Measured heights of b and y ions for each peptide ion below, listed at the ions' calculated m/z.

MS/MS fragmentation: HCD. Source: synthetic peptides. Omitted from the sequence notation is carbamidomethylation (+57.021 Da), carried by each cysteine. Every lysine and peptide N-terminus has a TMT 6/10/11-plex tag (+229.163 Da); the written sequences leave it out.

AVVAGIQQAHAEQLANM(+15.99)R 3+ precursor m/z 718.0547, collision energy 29
175.119 (I=509) (y1)
301.207 (I=272) (b1)
400.276 (I=236) (b2)
436.197 (I=91) (y3)
499.344 (I=254) (b3)
507.234 (I=145) (y4)
543.261 (I=272) (y9^2)
570.381 (I=363) (b4)
578.780 (I=127) (y10^2)
602.854 (I=636) (b10^2)
627.403 (I=999) (b5)
638.372 (I=472) (b11^2)
702.893 (I=418) (b12^2)
740.487 (I=799) (b6)
748.377 (I=127) (y6)
766.923 (I=381) (b13^2)
823.465 (I=272) (b14^2)
868.545 (I=581) (b7)
877.420 (I=418) (y7)
926.478 (I=182) (y17^2)
948.457 (I=581) (y8)
989.523 (I=327) (b17^2)
996.604 (I=363) (b8)
1067.641 (I=672) (b9)
1085.516 (I=418) (y9)
1156.553 (I=182) (y10)

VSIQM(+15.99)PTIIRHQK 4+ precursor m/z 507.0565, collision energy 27
376.276 (I=20) (y1)
407.926 (I=130) (y8^3)
416.271 (I=70) (b2)
455.793 (I=50) (y5^2)
456.938 (I=40) (y9^3)
512.335 (I=100) (y6^2)
529.355 (I=180) (b3)
562.859 (I=70) (y7^2)
611.385 (I=999) (y8^2)
657.413 (I=180) (b4)
684.903 (I=100) (y9^2)
804.449 (I=30) (b5)

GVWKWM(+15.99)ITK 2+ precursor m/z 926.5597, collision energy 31
287.192 (I=90) (b1)
376.276 (I=999) (y1)
386.260 (I=280) (b2)
465.302 (I=40) (b4^2)
477.323 (I=330) (y2)
572.339 (I=130) (b3)
590.407 (I=230) (y3)
688.402 (I=60) (b7^2)
733.933 (I=160) (y7^2)
737.443 (I=100) (y4)
738.926 (I=70) (b8^2)
783.468 (I=100) (y8^2)
923.522 (I=200) (y5)
929.597 (I=440) (b4)
1115.677 (I=220) (b5)
1262.712 (I=130) (b6)
1375.796 (I=80) (b7)
1466.859 (I=60) (y7)
1476.844 (I=100) (b8)

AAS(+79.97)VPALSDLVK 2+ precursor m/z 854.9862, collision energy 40
301.207 (I=659) (b1)
372.244 (I=480) (b2)
376.276 (I=999) (y1)
475.344 (I=330) (y2)
588.428 (I=509) (y3)
703.455 (I=110) (y4)
790.487 (I=190) (y5)
903.571 (I=90) (y6)
974.608 (I=40) (y7)
1071.661 (I=360) (y8)
1170.729 (I=40) (y9)

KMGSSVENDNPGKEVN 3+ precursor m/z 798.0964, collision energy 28
133.061 (I=22) (y1)
232.129 (I=22) (y2)
294.218 (I=22) (b1^2)
359.738 (I=33) (b2^2)
361.172 (I=11) (y3)
388.249 (I=22) (b3^2)
431.765 (I=33) (b4^2)
436.756 (I=467) (y6^2)
475.281 (I=98) (b5^2)
493.777 (I=54) (y7^2)
524.815 (I=185) (b6^2)
587.428 (I=22) (b1)
589.336 (I=337) (b7^2)
608.312 (I=11) (y9^2)
646.358 (I=174) (b8^2)
672.833 (I=11) (y10^2)
703.871 (I=923) (b9^2)
718.430 (I=43) (y4)
760.893 (I=999) (b10^2)
775.451 (I=109) (y5)
809.419 (I=54) (b11^2)
837.930 (I=33) (b12^2)
872.504 (I=413) (y6)
949.554 (I=11) (b5)
986.547 (I=185) (y7)
1048.623 (I=33) (b6)
1081.080 (I=11) (b14^2)
1101.574 (I=43) (y8)
1177.665 (I=33) (b7)
1215.617 (I=54) (y9)
1344.659 (I=33) (y10)
1406.735 (I=22) (b9)
1520.778 (I=54) (b10)

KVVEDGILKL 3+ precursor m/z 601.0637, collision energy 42
132.102 (I=20) (y1)
294.218 (I=430) (b1^2)
343.752 (I=589) (b2^2)
358.268 (I=10) (y4^2)
393.286 (I=380) (b3^2)
457.807 (I=260) (b4^2)
489.360 (I=539) (y2)
515.321 (I=999) (b5^2)
543.832 (I=789) (b6^2)
587.428 (I=150) (b1)
600.374 (I=370) (b7^2)
602.444 (I=440) (y3)
656.916 (I=130) (b8^2)
686.497 (I=80) (b2)
715.528 (I=50) (y4)
772.549 (I=350) (y5)
785.565 (I=50) (b3)
887.576 (I=120) (y6)
914.608 (I=40) (b4)
1016.619 (I=110) (y7)
1029.635 (I=110) (b5)
1086.656 (I=150) (b6)
1115.687 (I=60) (y8)
1199.740 (I=90) (b7)
1214.756 (I=40) (y9)
1312.824 (I=40) (b8)

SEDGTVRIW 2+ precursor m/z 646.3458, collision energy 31
205.097 (I=110) (y1)
317.202 (I=60) (b1)
318.181 (I=80) (y2)
446.245 (I=110) (b2)
474.282 (I=40) (y3)
487.759 (I=929) (b7^2)
544.301 (I=220) (b8^2)
561.272 (I=889) (b3)
573.351 (I=50) (y4)
618.293 (I=70) (b4)
674.398 (I=10) (y5)
719.341 (I=310) (b5)
731.420 (I=999) (y6)
818.409 (I=150) (b6)
846.447 (I=120) (y7)
975.489 (I=90) (y8)